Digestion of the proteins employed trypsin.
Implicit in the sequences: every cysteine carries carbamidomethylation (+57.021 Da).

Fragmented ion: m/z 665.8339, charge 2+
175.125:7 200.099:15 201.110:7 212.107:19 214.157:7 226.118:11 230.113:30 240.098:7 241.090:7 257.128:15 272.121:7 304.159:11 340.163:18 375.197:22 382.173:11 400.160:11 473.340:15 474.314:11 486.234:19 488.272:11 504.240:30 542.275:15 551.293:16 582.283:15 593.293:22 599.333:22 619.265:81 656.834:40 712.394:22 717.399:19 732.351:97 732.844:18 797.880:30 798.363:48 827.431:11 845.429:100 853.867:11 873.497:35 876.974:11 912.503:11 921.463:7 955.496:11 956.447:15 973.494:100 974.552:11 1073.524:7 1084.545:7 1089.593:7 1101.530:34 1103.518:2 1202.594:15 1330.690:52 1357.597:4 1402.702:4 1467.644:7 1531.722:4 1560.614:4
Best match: GATQQILDEAER
Reliability: confident, 99%
Molecular formula: C54H91N17O22; Monoisotopic mass: 1329.6525 Da; Precursor error: +0.6 ppm; Backbone bonds with an ion: 9 of 11; Residues whose order the peaks leave open: G1-A2, E11-R12
Matched peaks: b3-H2O+ 212.107, b3+ 230.113, internal QQ 257.128, y2+ 304.159, b4-H2O+ 340.163, y3+ 375.197, b5+ 486.234, y4+ 504.240, y9-H2O++ 542.275, y9++ 551.293, b6-NH3+ 582.283, y10-NH3++ 593.293, y5+ 619.265, precursor-H2O++ 656.834, b7+ 712.394, y6+ 732.351, b8+ 827.431, y7+ 845.429, y8-H2O+ 955.496, b9+ 956.447, y8+ 973.494, y9-NH3+ 1084.545, y9+ 1101.530, y10+ 1202.594